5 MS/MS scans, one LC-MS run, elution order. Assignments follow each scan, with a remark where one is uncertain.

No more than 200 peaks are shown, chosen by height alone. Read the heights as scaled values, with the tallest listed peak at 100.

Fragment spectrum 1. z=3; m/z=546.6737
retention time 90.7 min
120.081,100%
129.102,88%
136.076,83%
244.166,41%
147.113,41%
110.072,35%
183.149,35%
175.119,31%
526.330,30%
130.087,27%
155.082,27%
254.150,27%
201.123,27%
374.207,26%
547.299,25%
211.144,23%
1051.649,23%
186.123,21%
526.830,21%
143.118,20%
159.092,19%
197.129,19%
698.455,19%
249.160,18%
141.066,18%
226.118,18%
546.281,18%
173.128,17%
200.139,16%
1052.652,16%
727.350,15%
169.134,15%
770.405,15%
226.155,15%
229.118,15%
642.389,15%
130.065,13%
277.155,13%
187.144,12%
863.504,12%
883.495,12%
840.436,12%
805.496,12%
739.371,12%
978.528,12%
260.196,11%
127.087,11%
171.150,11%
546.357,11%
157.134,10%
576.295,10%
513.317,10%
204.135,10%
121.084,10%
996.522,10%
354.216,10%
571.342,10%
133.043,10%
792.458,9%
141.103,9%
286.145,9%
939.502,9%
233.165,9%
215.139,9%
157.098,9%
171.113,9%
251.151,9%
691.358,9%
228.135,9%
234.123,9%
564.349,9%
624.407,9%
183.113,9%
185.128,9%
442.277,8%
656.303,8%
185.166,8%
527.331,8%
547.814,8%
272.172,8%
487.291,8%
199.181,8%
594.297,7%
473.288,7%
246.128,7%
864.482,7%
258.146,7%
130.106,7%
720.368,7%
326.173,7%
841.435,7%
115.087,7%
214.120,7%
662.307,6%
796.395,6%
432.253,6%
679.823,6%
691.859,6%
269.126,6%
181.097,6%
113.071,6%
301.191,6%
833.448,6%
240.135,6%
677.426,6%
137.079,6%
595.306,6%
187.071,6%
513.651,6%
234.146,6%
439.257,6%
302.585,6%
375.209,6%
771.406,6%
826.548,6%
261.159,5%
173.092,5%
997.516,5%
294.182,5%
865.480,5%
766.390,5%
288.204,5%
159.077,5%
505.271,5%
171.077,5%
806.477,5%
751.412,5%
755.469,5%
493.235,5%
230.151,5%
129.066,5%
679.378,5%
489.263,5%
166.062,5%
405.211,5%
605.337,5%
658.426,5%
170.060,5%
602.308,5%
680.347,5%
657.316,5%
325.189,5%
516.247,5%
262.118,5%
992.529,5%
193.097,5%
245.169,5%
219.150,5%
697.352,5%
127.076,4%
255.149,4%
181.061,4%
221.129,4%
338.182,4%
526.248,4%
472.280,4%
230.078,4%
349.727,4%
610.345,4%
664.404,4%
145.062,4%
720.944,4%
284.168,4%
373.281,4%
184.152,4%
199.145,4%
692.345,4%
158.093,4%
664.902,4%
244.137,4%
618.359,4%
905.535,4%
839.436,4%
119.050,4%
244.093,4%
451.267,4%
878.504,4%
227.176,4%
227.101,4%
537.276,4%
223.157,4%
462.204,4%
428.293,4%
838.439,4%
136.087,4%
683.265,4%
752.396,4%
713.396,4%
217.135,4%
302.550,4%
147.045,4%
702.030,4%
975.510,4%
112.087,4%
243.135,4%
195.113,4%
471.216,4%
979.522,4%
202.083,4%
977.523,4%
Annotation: 147.113 [y1 +K], 260.196 [y2 +I], 373.281 [y3 +I], 187.144 [y3 2+], 698.455 [y6 +PEV], 349.727 [y6 2+], 826.548 [y7 +K], 1051.649 [y9 +PQ], 526.330 [y9 2+], 664.404 [y11 2+ +YI], 720.944 [y12 2+ +I], 513.317 [y13 3+ +P], 197.129 [b2 +VP], 129.102 [y1-H2O], 130.087 [y1-NH3], 169.134 [a2], 136.076 [Imm-Y], 130.106 [y1-H2O 13C], 137.079 [Imm-Y 13C], 513.651 [y13 3+ 13C], 526.830 [y9 2+ 13C], 527.331 [y9 2+ 13C2], 664.902 [y11 2+ 13C], 1052.652 [y9 13C]
Peptide candidates:
- VPIYIPQKPEVIIK with an M+1 precursor - 0.99
Calculated mass: 1635.9964 Da
Matched intensity: 23%
Organism: Tenebrio molitor
Stretches of unproven order: Y4-I5, P6-Q7, P9-V11

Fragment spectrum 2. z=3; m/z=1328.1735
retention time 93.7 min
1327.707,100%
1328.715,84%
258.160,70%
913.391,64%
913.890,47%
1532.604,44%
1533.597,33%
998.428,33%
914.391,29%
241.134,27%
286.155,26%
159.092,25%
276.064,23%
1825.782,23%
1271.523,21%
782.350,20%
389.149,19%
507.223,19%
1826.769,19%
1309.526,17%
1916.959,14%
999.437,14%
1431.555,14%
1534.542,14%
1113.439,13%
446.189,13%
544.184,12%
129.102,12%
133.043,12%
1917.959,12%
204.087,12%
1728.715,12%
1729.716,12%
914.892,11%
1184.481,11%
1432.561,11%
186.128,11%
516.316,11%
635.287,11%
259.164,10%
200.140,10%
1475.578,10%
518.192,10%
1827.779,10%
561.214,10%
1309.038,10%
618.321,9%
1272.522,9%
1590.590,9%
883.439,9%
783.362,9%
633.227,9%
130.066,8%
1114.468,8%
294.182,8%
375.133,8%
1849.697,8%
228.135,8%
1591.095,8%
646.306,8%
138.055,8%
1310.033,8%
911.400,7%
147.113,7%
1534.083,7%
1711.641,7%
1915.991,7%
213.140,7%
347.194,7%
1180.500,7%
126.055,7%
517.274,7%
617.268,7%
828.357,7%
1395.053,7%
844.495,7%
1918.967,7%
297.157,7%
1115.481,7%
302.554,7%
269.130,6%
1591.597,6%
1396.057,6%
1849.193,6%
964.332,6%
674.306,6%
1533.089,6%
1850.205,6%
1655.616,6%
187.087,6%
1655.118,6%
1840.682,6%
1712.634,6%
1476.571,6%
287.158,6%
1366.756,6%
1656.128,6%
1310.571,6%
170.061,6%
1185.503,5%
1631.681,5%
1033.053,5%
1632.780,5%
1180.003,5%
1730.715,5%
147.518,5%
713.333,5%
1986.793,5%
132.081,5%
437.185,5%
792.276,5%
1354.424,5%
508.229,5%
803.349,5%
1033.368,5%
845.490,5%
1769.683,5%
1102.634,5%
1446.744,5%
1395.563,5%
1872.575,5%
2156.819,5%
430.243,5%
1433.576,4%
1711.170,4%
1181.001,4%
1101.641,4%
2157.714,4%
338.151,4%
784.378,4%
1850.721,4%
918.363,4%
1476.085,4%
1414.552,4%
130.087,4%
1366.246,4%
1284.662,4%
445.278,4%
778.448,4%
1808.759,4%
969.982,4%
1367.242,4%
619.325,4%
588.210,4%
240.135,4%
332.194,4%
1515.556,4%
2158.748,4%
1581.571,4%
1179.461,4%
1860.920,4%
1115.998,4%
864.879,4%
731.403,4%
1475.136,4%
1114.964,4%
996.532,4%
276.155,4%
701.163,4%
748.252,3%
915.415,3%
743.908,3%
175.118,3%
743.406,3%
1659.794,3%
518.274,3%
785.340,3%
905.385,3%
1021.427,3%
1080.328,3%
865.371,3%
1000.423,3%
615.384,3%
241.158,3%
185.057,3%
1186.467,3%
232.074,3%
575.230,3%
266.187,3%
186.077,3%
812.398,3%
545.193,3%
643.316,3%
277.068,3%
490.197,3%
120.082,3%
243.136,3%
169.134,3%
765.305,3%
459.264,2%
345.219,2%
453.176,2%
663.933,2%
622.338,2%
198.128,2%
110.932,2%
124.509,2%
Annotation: 147.113 [y1 +K], 276.155 [y2 +E], 347.194 [y3 +A], 507.223 [y4 +C[+57.0215]], 635.287 [y5 +Q], 782.350 [y6 +F], 911.400 [y7 +E], 998.428 [y8 +S], 1113.439 [y9 +D], 1184.481 [y10 +A], 1271.523 [y11 +S], 1431.555 [y12 +C[+57.0215]], 1532.604 [y13 +T], 1631.681 [y14 +V], 1728.715 [y15 +P], 864.879 [y15 2+], 1825.782 [y16 +P], 913.391 [y16 2+], 1309.038 [y23 2+], 1395.053 [y25 2+ +GD], 1711.170 [y30 2+], 286.155 [b2 +WV], 446.189 [b3 +C[+57.0215]], 561.214 [b4 +D], 674.306 [b5 +L], 803.349 [b6 +E], 918.363 [b7 +D], 129.102 [y1-H2O], 130.087 [y1-NH3], 130.066 [y2-NH3 2+], 490.197 [y4-NH3], 617.268 [y5-H2O], 1414.552 [y12-NH3], 1515.556 [y13-NH3], 1808.759 [y16-NH3], 1581.571 [y28-NH3 2+], 785.340 [b6-H2O], 258.160 [a2], 646.306 [a5], 232.074 [int(C[+57.0215]A)], 243.136 [int(LE)], 276.064 [int(C[+57.0215]D)], 294.182 [int(PPV)], 375.133 [int(VC[+57.0215]D)], 389.149 [int(C[+57.0215]DL)], 518.192 [int(C[+57.0215]DLE)], 120.082 [Imm-F], 133.043 [Imm-C(cam)], 159.092 [Imm-W], 259.164 [a2 13C], 277.068 [int(C[+57.0215]D) 13C], 287.158 [b2 13C], 508.229 [y4 13C], 913.890 [y16 2+ 13C], 914.391 [y16 2+ 13C2], 914.892 [y16 2+ 13C3], 999.437 [y8 13C], 1272.522 [y11 13C], 1395.563 [y25 2+ 13C], 1396.057 [y25 2+ 13C2], 1432.561 [y12 13C], 1433.576 [y12 13C2], 1533.597 [y13 13C], 1729.716 [y15 13C], 1730.715 [y15 13C2]
Peptide candidates:
- WVC[+57.0215]DLEDDC[+57.0215]GDGSDEKDC[+57.0215]PPVTC[+57.0215]SADSEFQC[+57.0215]AEK with an M+1 precursor - 0.99
Calculated mass: 3980.5064 Da
Matched intensity: 48%
Organism: Tenebrio molitor
Stretches of unproven order: W1-V2, D8-C9, G10-D11, G12-C18

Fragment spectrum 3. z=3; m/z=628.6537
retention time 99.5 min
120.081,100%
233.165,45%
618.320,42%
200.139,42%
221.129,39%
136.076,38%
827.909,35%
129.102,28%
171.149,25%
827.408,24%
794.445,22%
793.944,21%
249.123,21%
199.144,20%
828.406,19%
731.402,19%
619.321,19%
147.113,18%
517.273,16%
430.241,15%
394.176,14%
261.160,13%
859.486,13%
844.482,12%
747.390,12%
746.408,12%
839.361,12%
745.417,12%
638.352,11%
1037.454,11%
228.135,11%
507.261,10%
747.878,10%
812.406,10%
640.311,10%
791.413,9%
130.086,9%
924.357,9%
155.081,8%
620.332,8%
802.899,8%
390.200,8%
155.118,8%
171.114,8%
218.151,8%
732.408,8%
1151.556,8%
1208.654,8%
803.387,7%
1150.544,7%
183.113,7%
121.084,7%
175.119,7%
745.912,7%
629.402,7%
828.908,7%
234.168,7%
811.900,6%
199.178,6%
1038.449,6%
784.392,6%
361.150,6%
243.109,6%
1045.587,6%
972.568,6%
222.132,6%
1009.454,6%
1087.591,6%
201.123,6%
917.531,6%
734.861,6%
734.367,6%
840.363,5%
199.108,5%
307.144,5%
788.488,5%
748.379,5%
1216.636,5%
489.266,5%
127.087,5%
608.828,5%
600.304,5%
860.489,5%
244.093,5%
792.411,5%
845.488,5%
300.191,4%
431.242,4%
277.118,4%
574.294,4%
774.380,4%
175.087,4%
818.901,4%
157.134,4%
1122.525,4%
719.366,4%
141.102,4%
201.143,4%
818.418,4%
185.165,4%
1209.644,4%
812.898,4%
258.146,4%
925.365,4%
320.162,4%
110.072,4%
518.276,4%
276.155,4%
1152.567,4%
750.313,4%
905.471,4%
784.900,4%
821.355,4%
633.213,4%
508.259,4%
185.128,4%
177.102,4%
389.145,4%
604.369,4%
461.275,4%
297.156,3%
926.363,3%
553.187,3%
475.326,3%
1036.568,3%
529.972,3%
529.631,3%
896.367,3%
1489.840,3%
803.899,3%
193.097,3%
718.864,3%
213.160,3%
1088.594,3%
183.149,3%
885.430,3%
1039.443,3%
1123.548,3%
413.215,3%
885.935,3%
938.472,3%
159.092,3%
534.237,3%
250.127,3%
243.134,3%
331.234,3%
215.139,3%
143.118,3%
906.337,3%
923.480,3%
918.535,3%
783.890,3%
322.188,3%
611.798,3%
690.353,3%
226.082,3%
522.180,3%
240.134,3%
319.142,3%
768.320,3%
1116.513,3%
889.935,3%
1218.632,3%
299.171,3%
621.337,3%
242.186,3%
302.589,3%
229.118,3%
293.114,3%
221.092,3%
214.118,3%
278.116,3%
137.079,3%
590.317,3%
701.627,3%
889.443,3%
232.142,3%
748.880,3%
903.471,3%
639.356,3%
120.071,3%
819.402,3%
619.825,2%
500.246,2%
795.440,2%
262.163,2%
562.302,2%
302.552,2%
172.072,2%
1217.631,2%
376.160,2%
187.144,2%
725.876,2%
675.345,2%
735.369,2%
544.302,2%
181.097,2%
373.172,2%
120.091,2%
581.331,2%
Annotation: 147.113 [y1 +K], 276.155 [y2 +E], 489.266 [y4 +VN], 618.320 [y5 +E], 746.408 [y6 +K], 859.486 [y7 +I], 430.241 [y7 2+], 972.568 [y8 +I], 1087.591 [y9 +D], 544.302 [y9 2+], 1216.636 [y10 +E], 608.828 [y10 2+], 690.353 [y11 2+ +Y], 718.864 [y12 2+ +G], 811.900 [y14 2+ +EG], 885.430 [y15 2+ +F], 261.160 [b2 +LF], 390.200 [b3 +E], 747.390 [b13 2+], 129.102 [y1-H2O], 130.086 [y1-NH3], 258.146 [y2-H2O], 373.172 [y3-NH3], 600.304 [y5-H2O], 802.899 [y14-H2O 2+], 803.387 [y14-NH3 2+], 233.165 [a2], 226.082 [int(EGG-H2O)], 244.093 [int(EGG)], 120.081 [Imm-F], 136.076 [Imm-Y], 121.084 [Imm-F 13C], 137.079 [Imm-Y 13C], 234.168 [a2 13C], 262.163 [b2 13C], 619.321 [y5 13C], 719.366 [y12 2+ 13C], 812.406 [y14 2+ 13C], 860.489 [y7 13C], 885.935 [y15 2+ 13C], 1088.594 [y9 13C], 1217.631 [y10 13C], 1218.632 [y10 13C2]
Peptide candidates:
- LFEGGYEDIIKEVNEK with an M+1 precursor - 0.99
Calculated mass: 1881.9360 Da
Matched intensity: 34%
Organism: Tenebrio molitor
Stretches of unproven order: none

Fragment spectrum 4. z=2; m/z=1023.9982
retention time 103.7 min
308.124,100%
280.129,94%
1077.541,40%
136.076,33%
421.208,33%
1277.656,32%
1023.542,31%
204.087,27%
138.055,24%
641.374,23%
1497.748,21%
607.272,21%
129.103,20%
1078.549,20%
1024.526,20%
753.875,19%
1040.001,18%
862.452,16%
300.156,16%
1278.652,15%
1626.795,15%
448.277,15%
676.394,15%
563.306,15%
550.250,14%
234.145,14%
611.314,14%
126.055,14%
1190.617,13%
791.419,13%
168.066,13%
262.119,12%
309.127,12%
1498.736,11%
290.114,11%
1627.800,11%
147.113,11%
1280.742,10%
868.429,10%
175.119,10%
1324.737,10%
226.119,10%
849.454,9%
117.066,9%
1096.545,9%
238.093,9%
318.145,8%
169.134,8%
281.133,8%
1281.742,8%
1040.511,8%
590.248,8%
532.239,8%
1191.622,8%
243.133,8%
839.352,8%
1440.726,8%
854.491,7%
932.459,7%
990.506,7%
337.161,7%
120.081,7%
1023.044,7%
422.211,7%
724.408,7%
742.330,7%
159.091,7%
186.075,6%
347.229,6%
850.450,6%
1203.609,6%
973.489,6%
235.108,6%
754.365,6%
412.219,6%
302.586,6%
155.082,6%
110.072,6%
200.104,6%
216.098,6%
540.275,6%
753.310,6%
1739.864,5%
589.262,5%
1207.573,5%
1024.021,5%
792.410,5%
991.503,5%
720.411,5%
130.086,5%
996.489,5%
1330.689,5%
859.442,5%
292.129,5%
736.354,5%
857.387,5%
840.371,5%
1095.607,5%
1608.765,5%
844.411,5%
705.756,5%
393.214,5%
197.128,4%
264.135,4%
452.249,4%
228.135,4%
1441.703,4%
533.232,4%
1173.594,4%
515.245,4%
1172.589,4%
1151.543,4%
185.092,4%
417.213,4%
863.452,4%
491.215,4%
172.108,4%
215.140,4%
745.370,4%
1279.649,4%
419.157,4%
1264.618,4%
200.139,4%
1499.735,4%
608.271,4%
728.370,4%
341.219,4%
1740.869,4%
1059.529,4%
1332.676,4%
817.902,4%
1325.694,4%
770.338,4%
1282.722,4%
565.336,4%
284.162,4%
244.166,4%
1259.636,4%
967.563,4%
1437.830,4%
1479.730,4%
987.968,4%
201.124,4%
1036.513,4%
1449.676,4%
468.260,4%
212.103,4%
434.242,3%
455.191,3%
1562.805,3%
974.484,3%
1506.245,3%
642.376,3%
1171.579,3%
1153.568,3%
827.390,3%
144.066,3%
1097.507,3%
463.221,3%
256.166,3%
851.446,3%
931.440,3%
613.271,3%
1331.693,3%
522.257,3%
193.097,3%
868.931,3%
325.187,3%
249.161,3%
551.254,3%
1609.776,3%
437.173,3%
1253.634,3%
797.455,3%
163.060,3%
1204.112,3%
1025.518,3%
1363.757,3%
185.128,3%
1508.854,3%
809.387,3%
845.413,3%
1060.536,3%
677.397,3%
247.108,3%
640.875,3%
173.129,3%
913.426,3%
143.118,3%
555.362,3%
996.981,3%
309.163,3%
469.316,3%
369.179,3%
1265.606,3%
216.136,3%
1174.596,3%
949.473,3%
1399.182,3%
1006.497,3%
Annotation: 147.113 [y1 +K], 234.145 [y2 +S], 347.229 [y3 +L], 448.277 [y4 +T], 563.306 [y5 +D], 676.394 [y6 +L], 791.419 [y7 +D], 862.452 [y8 +A], 990.506 [y9 +Q], 1077.541 [y10 +S], 1190.617 [y11 +I], 1277.656 [y12 +S], 1440.726 [y13 +Y], 1497.748 [y14 +G], 1626.795 [y15 +E], 1739.864 [y16 +I], 308.124 [b2 +[+57.0215]-SY], 421.208 [b3 +I], 550.250 [b4 +E], 607.272 [b5 +G], 770.338 [b6 +Y], 129.103 [y1-H2O], 130.086 [y1-NH3], 216.136 [y2-H2O], 973.489 [y9-NH3], 1059.529 [y10-H2O], 1173.594 [y11-NH3], 1259.636 [y12-H2O], 1479.730 [y14-H2O], 1608.765 [y15-H2O], 290.114 [b2-H2O], 532.239 [b4-H2O], 589.262 [b5-H2O], 839.352 [b7-H2O], 117.066 [a1], 280.129 [a2], 393.214 [a3], 522.257 [a4], 172.108 [int(QA-CO)], 173.129 [int(SI-CO)], 197.128 [int(TL-H2O)], 200.104 [int(QA)], 201.124 [int(SI)], 215.140 [int(TL)], 216.098 [int(SQ)], 243.133 [int(IE)], 300.156 [int(IEG)], 463.221 [int(YIEG)], 136.076 [Imm-Y], 281.133 [a2 13C], 309.127 [b2 13C], 422.211 [b3 13C], 551.254 [b4 13C], 608.271 [b5 13C], 677.397 [y6 13C], 863.452 [y8 13C], 974.484 [y9-NH3 13C], 991.503 [y9 13C], 1060.536 [y10-H2O 13C], 1078.549 [y10 13C], 1174.596 [y11-NH3 13C], 1191.622 [y11 13C], 1278.652 [y12 13C], 1279.649 [y12 13C2], 1609.776 [y15-H2O 13C], 1627.800 [y15 13C], 1740.869 [y16 13C]
Peptide candidates:
- [+57.0215]-SYIEGYSISQADLDTLSK - 0.45
- something unlisted - 0.55

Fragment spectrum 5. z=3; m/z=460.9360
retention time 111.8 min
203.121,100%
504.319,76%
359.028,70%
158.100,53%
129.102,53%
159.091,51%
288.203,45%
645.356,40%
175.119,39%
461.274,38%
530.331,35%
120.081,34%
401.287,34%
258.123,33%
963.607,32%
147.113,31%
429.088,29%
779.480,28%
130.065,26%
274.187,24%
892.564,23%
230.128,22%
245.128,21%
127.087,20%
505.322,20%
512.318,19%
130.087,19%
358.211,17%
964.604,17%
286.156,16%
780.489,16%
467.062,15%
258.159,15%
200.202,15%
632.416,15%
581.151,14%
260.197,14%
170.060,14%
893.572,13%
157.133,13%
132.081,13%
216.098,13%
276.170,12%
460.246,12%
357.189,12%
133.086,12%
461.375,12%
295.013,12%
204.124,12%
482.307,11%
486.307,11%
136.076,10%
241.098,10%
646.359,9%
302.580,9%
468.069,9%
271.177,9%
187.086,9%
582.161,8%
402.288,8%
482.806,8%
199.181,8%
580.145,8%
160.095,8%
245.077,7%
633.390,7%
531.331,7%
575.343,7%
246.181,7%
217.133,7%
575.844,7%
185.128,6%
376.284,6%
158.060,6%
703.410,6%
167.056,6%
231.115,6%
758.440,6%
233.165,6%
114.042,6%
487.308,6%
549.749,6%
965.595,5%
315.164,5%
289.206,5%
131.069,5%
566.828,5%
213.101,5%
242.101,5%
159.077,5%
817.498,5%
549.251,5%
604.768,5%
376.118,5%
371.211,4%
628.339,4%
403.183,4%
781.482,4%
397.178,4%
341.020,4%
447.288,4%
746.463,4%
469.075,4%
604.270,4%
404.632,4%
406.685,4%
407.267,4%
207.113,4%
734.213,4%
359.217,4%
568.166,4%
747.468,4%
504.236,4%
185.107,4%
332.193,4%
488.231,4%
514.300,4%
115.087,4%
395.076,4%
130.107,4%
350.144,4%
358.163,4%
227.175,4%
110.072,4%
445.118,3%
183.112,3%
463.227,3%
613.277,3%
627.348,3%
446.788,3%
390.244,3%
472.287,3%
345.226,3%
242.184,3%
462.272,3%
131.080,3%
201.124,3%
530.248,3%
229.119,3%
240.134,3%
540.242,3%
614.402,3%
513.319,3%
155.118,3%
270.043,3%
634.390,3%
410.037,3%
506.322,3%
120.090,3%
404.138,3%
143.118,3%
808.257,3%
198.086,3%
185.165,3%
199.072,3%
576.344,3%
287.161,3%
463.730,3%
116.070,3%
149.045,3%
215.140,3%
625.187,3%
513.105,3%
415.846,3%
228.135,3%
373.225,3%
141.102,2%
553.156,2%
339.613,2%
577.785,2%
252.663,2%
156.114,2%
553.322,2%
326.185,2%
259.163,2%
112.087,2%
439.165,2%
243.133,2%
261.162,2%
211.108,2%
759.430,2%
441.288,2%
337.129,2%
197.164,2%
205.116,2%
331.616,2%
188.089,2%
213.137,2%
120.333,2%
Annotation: 147.113 [y1 +K], 260.197 [y2 +I], 407.267 [y3 +F], 504.319 [y4 +P], 252.663 [y4 2+], 632.416 [y5 +K], 779.480 [y6 +F], 390.244 [y6 2+], 892.564 [y7 +I], 446.788 [y7 2+], 963.607 [y8 +A], 482.307 [y8 2+], 575.343 [y9 2+ +W], 231.115 [b2 +MV], 488.231 [b4 +WA], 129.102 [y1-H2O], 130.087 [y1-NH3], 242.184 [y2-H2O], 486.307 [y4-H2O], 566.828 [y9-NH3 2+], 213.101 [b2-H2O], 203.121 [a2], 358.211 [int(PFI)], 371.211 [int(WAI)], 373.225 [int(FKP)], 120.081 [Imm-F], 159.091 [Imm-W], 130.107 [y1-H2O 13C], 160.095 [Imm-W 13C], 204.124 [a2 13C], 359.217 [int(PFI) 13C], 447.288 [y7 2+ 13C], 482.806 [y8 2+ 13C], 487.308 [y4-H2O 13C], 505.322 [y4 13C], 506.322 [y4 13C2], 575.844 [y9 2+ 13C], 576.344 [y9 2+ 13C2], 780.489 [y6 13C], 893.572 [y7 13C], 964.604 [y8 13C]
Peptide candidates:
- MVWAIFKPFIK with an M+1 precursor - 0.99
Calculated mass: 1378.7835 Da
Matched intensity: 36%
Organism: Tenebrio molitor
Stretches of unproven order: M1-V2

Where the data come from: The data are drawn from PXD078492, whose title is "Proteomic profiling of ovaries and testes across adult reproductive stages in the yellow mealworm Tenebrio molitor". Sample from Tenebrio molitor. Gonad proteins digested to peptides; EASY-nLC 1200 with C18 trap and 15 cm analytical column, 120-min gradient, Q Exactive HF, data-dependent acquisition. Sample conditions: material: ovary; time: 1 days post-eclosion. The digestion used trypsin. The instrument was Q Exactive HF, and the fragmentation method was HCD.